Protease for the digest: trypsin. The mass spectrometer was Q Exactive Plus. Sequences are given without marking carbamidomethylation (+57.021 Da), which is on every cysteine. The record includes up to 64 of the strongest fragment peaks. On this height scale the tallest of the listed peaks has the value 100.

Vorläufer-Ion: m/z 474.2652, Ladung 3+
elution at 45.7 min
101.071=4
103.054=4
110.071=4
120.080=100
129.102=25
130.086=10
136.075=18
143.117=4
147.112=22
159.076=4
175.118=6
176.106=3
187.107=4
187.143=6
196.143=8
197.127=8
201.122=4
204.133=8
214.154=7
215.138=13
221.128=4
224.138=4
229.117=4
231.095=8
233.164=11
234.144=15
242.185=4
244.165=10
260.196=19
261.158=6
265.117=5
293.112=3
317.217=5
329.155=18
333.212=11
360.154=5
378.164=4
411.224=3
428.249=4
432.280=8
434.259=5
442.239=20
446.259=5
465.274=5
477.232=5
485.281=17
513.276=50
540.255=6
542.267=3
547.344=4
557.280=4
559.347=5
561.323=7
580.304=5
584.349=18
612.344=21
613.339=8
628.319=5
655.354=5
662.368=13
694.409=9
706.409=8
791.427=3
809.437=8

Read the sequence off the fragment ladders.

The precursor appears at m/z 474.2652 with charge 3+; its neutral mass is 1419.774 Da.

y ladder, starting at 19.018 for water plus a proton, read from the C-terminus:
y1 147.112: +128.094 = K
y2 234.144: +87.032 = S
y3 333.212: +99.068 = V
y4 432.280: +99.068 = V
y5 561.323: +129.043 = E
y6 662.368: +101.045 = T
y7 809.437: +147.069 = F
Subtract the last y ion from the whole peptide (MH+): 611.34 = residues not identified by this step

b series (read from the N-terminus; start 1.007, a proton):
b? 329.155: +328.148 = residues not identified by this step
b? 442.239: +113.084 = L/I
b? 513.276: +71.037 = A
b? 612.344: +99.068 = V

Combined: <328.148>LAVFTEVVSK. These steps give only the mass of each gap. L stands for leucine or isoleucine, which have the same mass.

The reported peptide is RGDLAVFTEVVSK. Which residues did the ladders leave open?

328.148: RGD, 328.150 by calculation
Whole peptide: calculated 1419.772 Da, measured 1419.774.

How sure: 99%
Annotation:
m/z 120.080: F immonium
m/z 513.276: b5
m/z 129.102: y1-H2O
m/z 147.112: y1
m/z 612.344: b6
m/z 442.239: b4
m/z 584.349: a6
m/z 329.155: b3
m/z 485.281: a5
m/z 234.144: y2
m/z 662.368: y6
m/z 333.212: y3
m/z 130.086: y1-NH3
m/z 809.437: y7
m/z 231.095: int(TE)
m/z 432.280: y4
m/z 561.323: y5
m/z 360.154: int(FTE-H2O)
m/z 477.232: int(VFTE)
m/z 201.122: int(DL-CO)
m/z 378.164: int(FTE)
m/z 187.107: int(VS)
m/z 229.117: int(DL)
m/z 791.427: y7-H2O